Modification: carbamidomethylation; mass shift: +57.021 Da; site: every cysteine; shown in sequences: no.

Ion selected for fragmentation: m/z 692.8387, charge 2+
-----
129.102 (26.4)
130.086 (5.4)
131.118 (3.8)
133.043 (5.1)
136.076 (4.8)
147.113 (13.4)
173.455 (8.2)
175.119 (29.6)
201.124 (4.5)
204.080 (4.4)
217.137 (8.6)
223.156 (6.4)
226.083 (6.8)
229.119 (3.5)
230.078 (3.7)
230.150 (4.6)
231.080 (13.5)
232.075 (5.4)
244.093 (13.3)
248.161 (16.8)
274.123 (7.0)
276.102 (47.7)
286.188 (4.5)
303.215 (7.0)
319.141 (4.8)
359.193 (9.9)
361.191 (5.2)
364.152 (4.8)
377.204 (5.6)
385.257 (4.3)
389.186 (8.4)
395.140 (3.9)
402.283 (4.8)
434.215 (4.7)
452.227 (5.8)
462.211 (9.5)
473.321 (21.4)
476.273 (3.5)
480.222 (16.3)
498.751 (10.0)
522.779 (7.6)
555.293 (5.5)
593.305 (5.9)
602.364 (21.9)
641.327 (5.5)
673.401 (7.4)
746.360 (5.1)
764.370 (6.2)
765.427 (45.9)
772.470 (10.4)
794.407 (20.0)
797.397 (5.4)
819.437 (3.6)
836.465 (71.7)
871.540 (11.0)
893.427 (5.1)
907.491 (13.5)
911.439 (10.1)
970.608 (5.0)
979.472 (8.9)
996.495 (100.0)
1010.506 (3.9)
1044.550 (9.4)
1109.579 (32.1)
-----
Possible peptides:
  SGMLCAYEAVKR 99%
Precursor mass error: -0.8 ppm
Bonds covered: 9 of 11
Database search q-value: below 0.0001
Source protein: L-erythro-3,5-diaminohexanoate dehydrogenase (kdd, Q8RHX3)
Order not shown by the fragments: S1-M3
Fragment assignments: 996.495 (y8+) | 836.465 (y7+) | 276.102 (b3+) | 765.427 (y6+) | 1109.579 (y9+) | 175.119 (y1+) | 602.364 (y5+) | 473.321 (y4+) | 498.751 (y8++) | 979.472 (y8-NH3+) | 389.186 (b4+) | 274.123 (LC internal) | 303.215 (y2+) | 555.293 (y9++) | 232.075 (CA internal) | 361.191 (a4+) | 133.043 (Imm-C(cam)) | 364.152 (AYE internal) | 402.283 (y3+) | 136.076 (Imm-Y) | 286.188 (y2-NH3+) | 204.080 (CA-CO internal) | 385.257 (y3-NH3+) | 395.140 (CAY internal) | 819.437 (y7-NH3+)

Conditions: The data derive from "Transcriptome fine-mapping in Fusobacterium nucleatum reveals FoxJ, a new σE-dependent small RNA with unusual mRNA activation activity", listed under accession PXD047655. Biological source: Fusobacterium nucleatum subsp. nucleatum ATCC 23726. Experimental condition: strain: ATCC 23726; material: cells; genome: NZ_CP028109.1. The peptides result from digestion with trypsin. The instrument was Orbitrap Fusion, and the fragmentation method was HCD.